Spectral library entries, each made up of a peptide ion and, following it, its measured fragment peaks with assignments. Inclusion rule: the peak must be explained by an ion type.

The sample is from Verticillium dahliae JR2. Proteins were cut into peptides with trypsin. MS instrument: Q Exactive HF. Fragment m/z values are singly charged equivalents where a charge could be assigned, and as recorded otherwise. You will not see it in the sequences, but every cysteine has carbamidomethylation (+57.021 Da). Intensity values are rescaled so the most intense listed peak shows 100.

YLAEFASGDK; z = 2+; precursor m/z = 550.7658
86.097	22	imm L/I
120.081	8	imm F
129.102	7	y1-H2O+
136.076	100	imm Y
147.113	6	y1+
249.160	68	a2+
277.155	15	b2+
319.161	7	y3+
348.153	2	int(AEF)
406.193	12	y4+
477.228	6	b4+
624.296	11	b5+
753.340	4	y7+
824.380	29	y8+
937.461	2	y9+
Posterior probability: 99%